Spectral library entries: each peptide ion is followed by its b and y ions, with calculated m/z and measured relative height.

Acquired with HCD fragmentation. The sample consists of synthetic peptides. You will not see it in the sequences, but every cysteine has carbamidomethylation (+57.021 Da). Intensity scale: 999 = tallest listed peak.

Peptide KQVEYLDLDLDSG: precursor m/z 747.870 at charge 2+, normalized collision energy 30
163.071 658 y2
257.161 60 b2
278.098 249 y3
356.229 272 b3
391.182 88 y4
438.727 84 b7++
485.272 258 b4
495.269 53 b8++
506.209 35 y5
552.782 95 b9++
609.324 18 b10++
619.293 27 y6
648.335 379 b5
666.838 25 b11++
710.354 52 b12++
761.419 532 b6
876.446 665 b7
989.530 328 b8
1104.557 999 b9
1217.641 224 b10
1332.668 183 b11

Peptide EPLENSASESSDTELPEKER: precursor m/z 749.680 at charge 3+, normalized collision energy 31
175.119 90 y1
227.103 42 b2
304.162 50 y2
329.680 148 y5++
340.187 35 b3
386.222 70 y6++
432.257 103 y3
450.743 10 y7++
469.229 23 b4
501.267 62 y8++
558.780 34 y9++
561.299 45 y4
583.272 12 b5
602.296 59 y10++
645.812 160 y11++
658.352 999 y5
670.304 10 b6
710.334 108 y12++
741.341 28 b7
753.850 374 y13++
771.436 251 y6
789.368 198 y14++
828.373 17 b8
832.884 284 y15++
889.906 291 y16++
900.479 135 y7
954.427 129 y17++
957.416 21 b9
1001.526 177 y8
1010.969 66 y18++
1044.448 10 b10
1059.495 5 y19++
1116.553 109 y9
1203.585 112 y10
1246.507 14 b12
1290.617 146 y11
1419.660 44 y12
1506.692 60 y13
1577.729 10 y14
1664.761 5 y15

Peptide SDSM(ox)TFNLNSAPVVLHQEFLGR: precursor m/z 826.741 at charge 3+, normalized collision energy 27
175.119 32 y1
203.066 99 b2
232.140 71 y2
290.098 132 b3
345.224 31 y3
375.201 13 y6++
437.134 126 b4
443.730 119 y7++
492.293 57 y4
500.272 83 y8++
538.181 147 b5
549.806 82 y9++
599.341 11 y10++
621.336 82 y5
647.867 808 y11++
683.385 302 y12++
685.250 89 b6
726.902 448 y13++
749.394 177 y6
783.923 999 y14++
799.293 31 b7
840.465 556 y15++
865.414 24 b16++
886.453 341 y7
897.487 810 y16++
912.377 102 b8
971.021 556 y17++
999.537 209 y8
1021.545 419 y18++
1095.062 27 y19++
1098.605 113 y9
1138.578 29 y20++
1184.489 13 b11
1197.674 36 y10
1294.727 462 y11
1365.764 56 y12
1452.796 46 y13
1566.839 32 y14

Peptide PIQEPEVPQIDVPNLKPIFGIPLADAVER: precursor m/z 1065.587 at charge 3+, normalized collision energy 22
175.119 22 y1
211.144 80 b2
339.203 315 b3
468.245 999 b4
474.267 60 y4
565.298 20 b5
694.341 66 b6
699.393 56 y13++
763.440 41 y14++
793.409 569 b7
819.983 10 y15++
870.468 106 y8
890.462 10 b8
925.530 217 y17++
948.017 9 b17++
975.065 328 y18++
1004.559 22 b18++
1018.520 36 b9
1032.578 69 y19++
1040.573 37 y10
1078.094 25 b19++
1089.120 11 y20++
1131.604 40 b10
1153.149 13 y21++
1163.146 35 b21++
1187.642 22 y11
1201.676 576 y22++
1246.631 102 b11
1251.210 41 y23++
1315.731 19 y24++
1345.700 99 b12
1364.258 608 y25++
1397.779 176 y13
1428.779 100 y26++
1492.808 39 y27++
1669.880 11 b15

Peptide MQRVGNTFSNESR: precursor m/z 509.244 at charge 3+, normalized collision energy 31
175.119 123 y1
258.142 15 b4++
260.106 25 b2
262.151 162 y2
296.638 21 y5++
343.674 23 b6++
370.172 33 y6++
391.194 87 y3
394.198 90 b7++
416.207 50 b3
505.237 228 y4
506.228 43 y9++
511.248 12 b9++
515.276 29 b4
572.297 49 b5
592.269 999 y5
633.813 134 y11++
686.340 214 b6
697.842 242 y12++
739.337 285 y6
787.388 252 b7
840.385 28 y7
934.456 34 b8

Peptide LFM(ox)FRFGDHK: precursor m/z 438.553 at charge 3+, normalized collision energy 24
147.113 64 y1
261.160 93 b2
284.172 259 y2
356.186 9 b5++
380.198 8 y6++
399.199 2 y3
408.195 15 b3
453.733 81 y7++
456.220 7 y4
515.744 41 b8++
527.250 561 y8++
584.274 18 b9++
600.785 999 y9++
603.289 15 y5
711.365 4 b5
759.390 2 y6
906.458 8 y7
1030.481 11 b8

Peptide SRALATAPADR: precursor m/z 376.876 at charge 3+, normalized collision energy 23
158.092 2 b3++
175.119 70 y1
181.095 1 y3++
214.634 2 b4++
229.622 999 y4++
244.140 6 b2
250.153 9 b5++
265.140 54 y5++
290.146 31 y2
300.677 47 b6++
315.178 14 b3
315.664 4 y6++
336.195 19 b7++
361.183 151 y3
384.722 1 b8++
428.262 51 b4
443.243 2 y9++
458.236 914 y4
499.299 126 b5
529.273 62 y5
600.346 160 b6
630.321 20 y6
671.383 137 b7
701.358 2 y7

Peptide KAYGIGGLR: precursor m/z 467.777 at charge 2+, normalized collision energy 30
175.119 84 y1
200.139 140 b2
258.169 4 y5++
288.203 7 y2
345.224 17 y3
363.203 70 b3
368.211 20 y7++
402.246 232 y4
420.224 23 b4
515.330 91 y5
533.308 46 b5
572.352 477 y6
590.330 7 b6
647.351 10 b7
735.415 999 y7
760.435 15 b8
806.452 859 y8